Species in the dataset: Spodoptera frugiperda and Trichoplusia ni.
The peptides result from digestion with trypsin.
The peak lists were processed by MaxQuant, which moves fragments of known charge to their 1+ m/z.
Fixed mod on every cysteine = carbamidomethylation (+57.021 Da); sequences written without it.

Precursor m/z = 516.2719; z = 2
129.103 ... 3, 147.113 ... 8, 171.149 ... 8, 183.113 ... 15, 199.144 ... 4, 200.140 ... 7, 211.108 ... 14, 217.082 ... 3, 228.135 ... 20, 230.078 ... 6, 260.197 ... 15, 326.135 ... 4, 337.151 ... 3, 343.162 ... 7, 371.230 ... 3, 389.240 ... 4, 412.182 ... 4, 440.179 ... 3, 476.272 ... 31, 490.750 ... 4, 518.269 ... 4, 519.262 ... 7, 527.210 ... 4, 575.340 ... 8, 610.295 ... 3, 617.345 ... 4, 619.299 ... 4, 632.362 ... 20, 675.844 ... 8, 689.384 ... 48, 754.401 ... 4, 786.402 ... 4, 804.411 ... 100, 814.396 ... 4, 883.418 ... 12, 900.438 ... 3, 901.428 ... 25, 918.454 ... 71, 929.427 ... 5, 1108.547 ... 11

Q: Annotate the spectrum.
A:
- y(1) +K, 147.113
- y(2) +L, 260.197
- y(3) +E, 389.240
- y(4) +S, 476.272
- y(5) +V, 575.340
- y(6) +G, 632.362
- y(7) +G, 689.384
- y(8) +D, 804.411
- y(9) +N, 918.454
- b(2) +LN, 228.135
- b(3) +D, 343.162
- y(1)-H2O, 129.103
- y(3)-H2O, 371.230
- y(8)-H2O, 786.402
- y(9)-H2O, 900.438
- y(9)-NH3, 901.428
- b(2)-NH3, 211.108
- b(3)-NH3, 326.135
- b(5)-NH3, 440.179
- a(2), 200.140
- internal SE, 217.082
- internal ND, 230.078

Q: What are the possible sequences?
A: LNDGGVSELK
Posterior probability: 0.99
Could also be: none

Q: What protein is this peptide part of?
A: Protein FRG1 homolog (LOC113505933, A0A7E5WVQ6, Trichoplusia ni), residues 222 to 231.

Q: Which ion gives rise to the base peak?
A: m/z 804.411: y(8), the last 8 residues (DGGVSELK), charge 1+.

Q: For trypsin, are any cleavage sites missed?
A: There are none.

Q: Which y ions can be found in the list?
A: y1, y2, y3, y4, y5, y6, y7, y8 and y9.